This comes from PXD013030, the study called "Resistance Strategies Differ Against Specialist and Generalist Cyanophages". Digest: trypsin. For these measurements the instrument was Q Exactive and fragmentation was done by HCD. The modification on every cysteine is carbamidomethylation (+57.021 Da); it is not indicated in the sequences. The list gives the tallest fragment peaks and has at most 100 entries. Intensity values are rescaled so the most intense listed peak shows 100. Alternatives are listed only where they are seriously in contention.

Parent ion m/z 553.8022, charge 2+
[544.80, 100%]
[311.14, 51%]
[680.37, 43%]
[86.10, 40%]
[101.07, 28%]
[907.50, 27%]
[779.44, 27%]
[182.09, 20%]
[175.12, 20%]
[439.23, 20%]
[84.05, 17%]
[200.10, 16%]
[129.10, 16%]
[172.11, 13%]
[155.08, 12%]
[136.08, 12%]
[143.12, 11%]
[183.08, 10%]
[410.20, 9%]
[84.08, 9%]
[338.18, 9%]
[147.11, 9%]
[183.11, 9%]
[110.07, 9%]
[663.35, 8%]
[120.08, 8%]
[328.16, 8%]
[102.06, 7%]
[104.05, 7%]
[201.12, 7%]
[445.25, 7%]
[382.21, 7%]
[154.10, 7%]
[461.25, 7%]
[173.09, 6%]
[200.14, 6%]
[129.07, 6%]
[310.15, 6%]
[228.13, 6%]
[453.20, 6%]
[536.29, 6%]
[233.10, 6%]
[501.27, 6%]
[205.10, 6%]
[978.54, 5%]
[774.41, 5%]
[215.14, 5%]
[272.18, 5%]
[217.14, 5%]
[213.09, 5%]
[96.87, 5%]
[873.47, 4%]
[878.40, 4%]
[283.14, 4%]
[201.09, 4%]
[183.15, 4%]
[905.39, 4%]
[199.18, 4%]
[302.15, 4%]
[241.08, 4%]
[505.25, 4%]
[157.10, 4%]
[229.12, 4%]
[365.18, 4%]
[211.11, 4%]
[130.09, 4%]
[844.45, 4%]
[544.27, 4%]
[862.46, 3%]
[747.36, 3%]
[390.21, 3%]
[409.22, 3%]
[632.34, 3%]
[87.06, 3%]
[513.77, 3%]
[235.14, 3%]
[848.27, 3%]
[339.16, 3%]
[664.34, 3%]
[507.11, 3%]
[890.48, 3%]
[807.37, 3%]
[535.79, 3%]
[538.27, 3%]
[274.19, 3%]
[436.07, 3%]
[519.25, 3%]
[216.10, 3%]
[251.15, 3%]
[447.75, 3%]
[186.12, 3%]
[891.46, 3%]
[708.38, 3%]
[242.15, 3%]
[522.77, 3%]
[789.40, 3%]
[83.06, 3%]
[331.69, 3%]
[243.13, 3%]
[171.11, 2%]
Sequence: QAQVQLTYR (near certain)
Modified residues: none | Formula: C48H79N15O15 | Theoretical neutral mass: 1105.5880 Da | Cleavages seen: 7 of 8
Fragment assignments:
- y1, 175.12
- y2, 338.18
- y3, 439.23
- y5, 680.37
- y6, 779.44
- y7, 907.50
- y8, 978.54
- b2, 200.10
- b3, 328.16
- y5-NH3, 663.35
- y5-H2O 2+, 331.69
- y7-NH3, 890.48
- y7-H2O 2+, 445.25
- b2-H2O, 182.09
- b2-NH3, 183.08
- b3-H2O, 310.15
- b3-NH3, 311.14
- b4-H2O, 409.22
- b4-NH3, 410.20
- b5-NH3, 538.27
- a1, 101.07
- a2, 172.11
- precursor-H2O 2+, 544.80
- internal-QV-CO, 200.14
- internal-LT, 215.14
- internal-QV, 228.13
- internal-QL, 242.15
- immonium Q-NH3, 84.05
- immonium L/I, 86.10
- immonium Y, 136.08